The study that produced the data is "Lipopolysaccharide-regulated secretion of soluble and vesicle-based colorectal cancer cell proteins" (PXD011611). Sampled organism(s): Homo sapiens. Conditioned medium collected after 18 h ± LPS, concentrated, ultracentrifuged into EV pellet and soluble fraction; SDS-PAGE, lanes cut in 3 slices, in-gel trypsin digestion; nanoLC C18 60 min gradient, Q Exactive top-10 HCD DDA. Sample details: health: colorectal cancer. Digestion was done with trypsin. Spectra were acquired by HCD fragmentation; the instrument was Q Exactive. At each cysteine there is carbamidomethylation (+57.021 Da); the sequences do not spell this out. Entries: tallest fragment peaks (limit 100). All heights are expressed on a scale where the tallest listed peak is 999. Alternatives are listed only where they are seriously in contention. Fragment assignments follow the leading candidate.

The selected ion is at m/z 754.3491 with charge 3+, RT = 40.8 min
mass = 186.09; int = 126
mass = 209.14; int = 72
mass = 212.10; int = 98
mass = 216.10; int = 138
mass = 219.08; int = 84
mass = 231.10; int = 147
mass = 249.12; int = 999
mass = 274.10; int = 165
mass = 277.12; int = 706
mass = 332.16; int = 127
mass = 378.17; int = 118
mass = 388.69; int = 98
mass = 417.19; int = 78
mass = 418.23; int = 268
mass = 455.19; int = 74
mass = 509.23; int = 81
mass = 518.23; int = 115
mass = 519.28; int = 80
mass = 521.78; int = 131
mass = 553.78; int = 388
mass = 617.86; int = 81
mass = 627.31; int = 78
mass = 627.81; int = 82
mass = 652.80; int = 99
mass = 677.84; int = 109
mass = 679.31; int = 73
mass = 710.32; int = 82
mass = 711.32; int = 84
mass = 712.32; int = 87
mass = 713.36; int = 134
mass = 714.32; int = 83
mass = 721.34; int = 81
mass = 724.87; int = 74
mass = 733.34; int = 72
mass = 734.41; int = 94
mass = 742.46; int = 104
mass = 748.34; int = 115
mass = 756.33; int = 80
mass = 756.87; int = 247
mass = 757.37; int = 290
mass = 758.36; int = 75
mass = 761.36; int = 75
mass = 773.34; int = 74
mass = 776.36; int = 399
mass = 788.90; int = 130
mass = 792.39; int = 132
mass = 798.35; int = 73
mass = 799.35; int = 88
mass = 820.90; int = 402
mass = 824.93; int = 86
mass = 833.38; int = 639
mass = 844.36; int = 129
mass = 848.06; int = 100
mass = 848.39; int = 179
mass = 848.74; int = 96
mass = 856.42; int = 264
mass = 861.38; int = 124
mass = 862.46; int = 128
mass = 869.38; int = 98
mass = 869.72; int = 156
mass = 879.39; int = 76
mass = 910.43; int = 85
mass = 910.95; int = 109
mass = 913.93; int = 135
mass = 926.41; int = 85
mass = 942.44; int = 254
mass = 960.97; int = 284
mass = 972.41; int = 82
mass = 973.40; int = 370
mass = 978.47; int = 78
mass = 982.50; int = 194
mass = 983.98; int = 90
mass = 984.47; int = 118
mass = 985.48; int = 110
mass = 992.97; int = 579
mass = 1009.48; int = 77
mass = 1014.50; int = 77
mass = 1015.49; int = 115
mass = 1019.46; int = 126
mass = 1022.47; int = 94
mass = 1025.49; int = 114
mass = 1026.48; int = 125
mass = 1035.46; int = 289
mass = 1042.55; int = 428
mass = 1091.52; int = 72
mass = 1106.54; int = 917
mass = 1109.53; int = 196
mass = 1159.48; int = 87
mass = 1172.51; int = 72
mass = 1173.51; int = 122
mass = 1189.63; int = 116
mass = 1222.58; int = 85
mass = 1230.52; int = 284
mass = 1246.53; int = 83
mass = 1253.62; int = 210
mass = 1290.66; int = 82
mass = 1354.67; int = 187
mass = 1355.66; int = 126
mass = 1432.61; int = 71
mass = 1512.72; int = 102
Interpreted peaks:
734.41  y(6)
862.46  y(7)
1009.48  y(8)
1106.54  y(9)
553.78  y(9)(2+)
1253.62  y(10)
627.31  y(10)(2+)
1354.67  y(11)
677.84  y(11)(2+)
713.36  y(12)(2+)
1512.72  y(13)
756.87  y(13)(2+)
792.39  y(14)(2+)
820.90  y(15)(2+)
856.42  y(16)(2+)
913.93  y(17)(2+)
942.44  y(18)(2+)
992.97  y(19)(2+)
277.12  b(2)
378.17  b(3)
1042.55  y(9)-CH4SO
521.78  y(9)-CH4SO(2+)
1290.66  y(11)-CH4SO
724.87  y(13)-CH4SO(2+)
788.90  y(15)-CH4SO(2+)
960.97  y(19)-CH4SO(2+)
984.47  y(19)-NH3(2+)
249.12  a(2)
748.34  p-H2O(3+)
216.10  internal-GAS
627.81  y(10)(2+) isotope
757.37  y(13)(2+) isotope
Ranked matches: {"FETGDAGASATFPM[+15.9949]QCSALRK": "99%"}
Modifications: oxidation on M14
Elemental formula: C95H149N27O33S2
Error: +0.1 ppm
Bond coverage: 14 of 20
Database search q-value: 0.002
Neutral mass: 2260.025 Da
Residues whose order the peaks leave open: F1-E2, C16-K21